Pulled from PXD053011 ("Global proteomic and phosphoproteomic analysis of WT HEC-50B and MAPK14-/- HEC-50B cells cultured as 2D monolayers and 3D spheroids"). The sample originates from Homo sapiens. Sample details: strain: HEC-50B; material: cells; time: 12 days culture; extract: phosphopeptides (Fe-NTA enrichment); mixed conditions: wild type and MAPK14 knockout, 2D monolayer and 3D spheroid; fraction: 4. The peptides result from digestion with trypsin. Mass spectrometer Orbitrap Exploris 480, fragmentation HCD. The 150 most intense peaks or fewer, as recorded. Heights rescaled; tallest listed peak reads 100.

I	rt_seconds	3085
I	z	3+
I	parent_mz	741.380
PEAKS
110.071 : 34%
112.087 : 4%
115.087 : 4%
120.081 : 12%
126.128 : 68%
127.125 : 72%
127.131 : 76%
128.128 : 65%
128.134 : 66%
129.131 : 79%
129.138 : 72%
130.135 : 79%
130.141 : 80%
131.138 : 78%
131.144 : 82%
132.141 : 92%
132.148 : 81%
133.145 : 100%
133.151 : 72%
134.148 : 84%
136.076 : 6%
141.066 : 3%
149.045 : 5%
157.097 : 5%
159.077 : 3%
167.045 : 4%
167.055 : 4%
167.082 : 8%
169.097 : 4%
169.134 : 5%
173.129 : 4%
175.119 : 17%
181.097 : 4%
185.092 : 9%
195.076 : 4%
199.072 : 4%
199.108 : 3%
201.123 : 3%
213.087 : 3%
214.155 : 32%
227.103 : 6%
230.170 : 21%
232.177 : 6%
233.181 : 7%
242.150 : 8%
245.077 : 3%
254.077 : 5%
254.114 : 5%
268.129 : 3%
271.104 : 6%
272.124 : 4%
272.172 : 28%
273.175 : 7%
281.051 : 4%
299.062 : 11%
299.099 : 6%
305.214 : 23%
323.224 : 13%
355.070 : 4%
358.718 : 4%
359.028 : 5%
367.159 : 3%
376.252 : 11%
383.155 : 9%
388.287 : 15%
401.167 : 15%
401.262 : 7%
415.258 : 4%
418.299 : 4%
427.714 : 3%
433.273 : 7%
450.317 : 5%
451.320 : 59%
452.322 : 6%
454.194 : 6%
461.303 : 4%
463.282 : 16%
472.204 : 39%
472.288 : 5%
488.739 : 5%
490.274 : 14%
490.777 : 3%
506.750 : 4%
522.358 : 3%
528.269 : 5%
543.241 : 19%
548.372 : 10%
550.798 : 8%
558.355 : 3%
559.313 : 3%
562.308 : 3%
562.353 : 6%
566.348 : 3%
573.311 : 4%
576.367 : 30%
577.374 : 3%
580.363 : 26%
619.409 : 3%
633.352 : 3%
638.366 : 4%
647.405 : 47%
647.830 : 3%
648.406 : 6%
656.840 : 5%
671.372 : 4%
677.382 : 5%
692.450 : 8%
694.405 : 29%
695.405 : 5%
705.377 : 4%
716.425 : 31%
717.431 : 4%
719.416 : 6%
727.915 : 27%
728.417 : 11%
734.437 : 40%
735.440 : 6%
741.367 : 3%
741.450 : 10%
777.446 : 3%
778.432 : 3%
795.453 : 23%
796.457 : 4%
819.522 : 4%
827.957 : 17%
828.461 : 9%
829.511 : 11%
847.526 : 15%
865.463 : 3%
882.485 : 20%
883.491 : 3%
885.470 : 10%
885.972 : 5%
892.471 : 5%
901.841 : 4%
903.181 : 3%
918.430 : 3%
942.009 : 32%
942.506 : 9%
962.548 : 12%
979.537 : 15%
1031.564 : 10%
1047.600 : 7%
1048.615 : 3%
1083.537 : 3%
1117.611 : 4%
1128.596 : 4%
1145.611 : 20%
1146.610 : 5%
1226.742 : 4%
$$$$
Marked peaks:
- 451.320: y1
- 580.363: y2
- 694.405: y3
- 795.453: y4
- 882.485: y5
- 979.537: y6
- 490.274: y6(2+)
- 376.252: b1
- 463.282: b2
- 576.367: b3
- 647.405: b4
- 734.437: b5
- 847.526: b6
- 962.548: b7
- 562.353: y2-18
- 677.382: y3-17
- 777.446: y4-18
- 778.432: y4-17
- 865.463: y5-17
- 558.355: b3-18
- 716.425: b5-18
- 829.511: b6-18
- 1031.564: b8-98
- 1145.611: b9-98
- 548.372: a3
- 619.409: a4
- 819.522: a6
- 141.066: int. AS-18
- 157.097: int. PS-28
- 159.077: int. AS
- 167.082: int. PS-18
- 173.129: int. SL-28
- 185.092: int. PS
- 201.123: int. SL
- 305.214: intact tag
- 126.128: reporter
- 127.125: reporter
- 127.131: reporter
- 128.128: reporter
- 128.134: reporter
- 129.131: reporter
- 129.138: reporter
- 130.135: reporter
- 130.141: reporter
- 131.138: reporter
- 131.144: reporter
- 132.141: reporter
- 132.148: reporter
- 133.145: reporter
- 133.151: reporter
- 134.148: reporter
- 452.322: y1 iso1
- 490.777: y6(2+) iso1
- 577.374: b3 iso1
- 648.406: b4 iso1
- 695.405: y3 iso1
- 717.431: b5-18 iso1
- 735.440: b5 iso1
- 796.457: y4 iso1
- 883.491: y5 iso1
- 1146.610: b9-98 iso1
Top candidate: (tmtpro)-ASLASLDS(ph)NPSTNEK(tmtpro), probability 99%
Mods: a TMTpro tag on the N-terminus, phosphorylation on S8 and a TMTpro tag on K15 | Explained intensity: 72% | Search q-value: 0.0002 | Precursor neutral mass: 2221.118 Da